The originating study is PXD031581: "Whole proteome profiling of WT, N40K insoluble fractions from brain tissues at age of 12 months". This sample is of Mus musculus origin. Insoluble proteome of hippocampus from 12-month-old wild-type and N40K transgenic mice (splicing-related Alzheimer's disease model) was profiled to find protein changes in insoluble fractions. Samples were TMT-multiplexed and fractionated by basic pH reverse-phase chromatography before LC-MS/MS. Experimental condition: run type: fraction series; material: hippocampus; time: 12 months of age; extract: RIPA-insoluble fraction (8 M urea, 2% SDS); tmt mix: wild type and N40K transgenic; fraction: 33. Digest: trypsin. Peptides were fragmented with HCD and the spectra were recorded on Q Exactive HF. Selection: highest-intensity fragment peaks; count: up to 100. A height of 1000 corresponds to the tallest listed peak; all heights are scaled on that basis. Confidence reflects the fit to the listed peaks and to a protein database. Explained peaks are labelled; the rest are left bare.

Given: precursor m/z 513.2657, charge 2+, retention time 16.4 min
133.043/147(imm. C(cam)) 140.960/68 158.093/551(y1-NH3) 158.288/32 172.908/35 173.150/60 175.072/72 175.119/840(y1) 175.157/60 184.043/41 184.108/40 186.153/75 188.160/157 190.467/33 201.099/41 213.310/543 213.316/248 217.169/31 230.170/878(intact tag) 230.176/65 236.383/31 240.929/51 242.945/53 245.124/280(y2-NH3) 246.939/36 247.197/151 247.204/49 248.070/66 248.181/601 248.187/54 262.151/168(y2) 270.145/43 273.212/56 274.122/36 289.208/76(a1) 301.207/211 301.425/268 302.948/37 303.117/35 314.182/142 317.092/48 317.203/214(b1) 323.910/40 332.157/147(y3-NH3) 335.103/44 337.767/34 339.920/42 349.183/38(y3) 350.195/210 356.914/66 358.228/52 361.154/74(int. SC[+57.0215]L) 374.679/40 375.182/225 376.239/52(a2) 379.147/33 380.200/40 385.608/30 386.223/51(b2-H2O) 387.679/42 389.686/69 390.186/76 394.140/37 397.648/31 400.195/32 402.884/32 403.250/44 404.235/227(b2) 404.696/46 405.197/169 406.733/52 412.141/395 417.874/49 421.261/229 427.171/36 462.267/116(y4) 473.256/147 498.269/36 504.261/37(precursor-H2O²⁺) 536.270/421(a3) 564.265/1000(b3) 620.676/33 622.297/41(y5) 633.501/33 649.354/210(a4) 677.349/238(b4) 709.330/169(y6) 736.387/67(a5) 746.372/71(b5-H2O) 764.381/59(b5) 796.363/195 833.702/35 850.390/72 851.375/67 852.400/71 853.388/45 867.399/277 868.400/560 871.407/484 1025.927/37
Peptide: [+229.1629]-SSC[+57.0215]LSSR [90%]; else [+229.1629]-SSC[+57.0215]ISSR [10%]
Molecular formula: C37[13C]4H73N12[15N]O15S
Explained intensity: 44%